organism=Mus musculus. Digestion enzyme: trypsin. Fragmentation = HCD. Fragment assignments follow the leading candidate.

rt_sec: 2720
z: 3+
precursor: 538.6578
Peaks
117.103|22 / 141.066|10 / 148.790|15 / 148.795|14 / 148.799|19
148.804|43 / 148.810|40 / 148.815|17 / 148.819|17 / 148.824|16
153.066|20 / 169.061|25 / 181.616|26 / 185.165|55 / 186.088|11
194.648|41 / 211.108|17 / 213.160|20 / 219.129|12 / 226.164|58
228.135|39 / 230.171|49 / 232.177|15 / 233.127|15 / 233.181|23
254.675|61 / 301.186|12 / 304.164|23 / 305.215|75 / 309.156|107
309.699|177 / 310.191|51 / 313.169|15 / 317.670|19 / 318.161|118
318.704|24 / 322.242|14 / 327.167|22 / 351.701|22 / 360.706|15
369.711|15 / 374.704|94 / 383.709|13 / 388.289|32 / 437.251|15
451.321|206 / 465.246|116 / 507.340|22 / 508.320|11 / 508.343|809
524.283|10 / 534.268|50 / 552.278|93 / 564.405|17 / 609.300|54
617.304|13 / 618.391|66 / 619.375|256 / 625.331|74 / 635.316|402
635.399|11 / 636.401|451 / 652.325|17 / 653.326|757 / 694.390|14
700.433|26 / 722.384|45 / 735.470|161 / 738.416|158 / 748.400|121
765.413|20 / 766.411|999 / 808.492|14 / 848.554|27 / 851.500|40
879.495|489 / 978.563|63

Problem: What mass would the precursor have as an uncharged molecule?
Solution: The neutral mass is 1612.952 Da, from (m/z − 1.00728) × 3.

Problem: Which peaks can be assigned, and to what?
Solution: 451.321 is y1 | 226.164 is y1++ | 508.343 is y2 | 254.675 is y2++ | 636.401 is y3 | 318.704 is y3++ | 735.470 is y4 | 848.554 is y5 | 465.246 is b1 | 552.278 is b2 | 653.326 is b3 | 766.411 is b4 | 879.495 is b5 | 978.563 is b6 | 618.391 is y3-H2O | 619.375 is y3-NH3 | 310.191 is y3-NH3++ | 534.268 is b2-H2O | 635.316 is b3-H2O | 748.400 is b4-H2O | 437.251 is a1 | 524.283 is a2 | 625.331 is a3 | 738.416 is a4 | 851.500 is a5 | 185.165 is internal LV-CO | 186.088 is internal QG | 213.160 is internal LV | 228.135 is internal VQ | 305.215 is whole tag

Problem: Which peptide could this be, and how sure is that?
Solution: (tmtpro)-C(cam)STILVQGK(tmtpro)
Probability correct: 0.99
Alternatives: nothing close

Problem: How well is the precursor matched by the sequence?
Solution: The computed m/z is 538.6562; the error is therefore +3.0 ppm.

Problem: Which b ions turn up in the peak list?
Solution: b1, b2, b3, b4, b5 and b6.

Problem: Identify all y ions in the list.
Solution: y1, y2, y3, y4 and y5.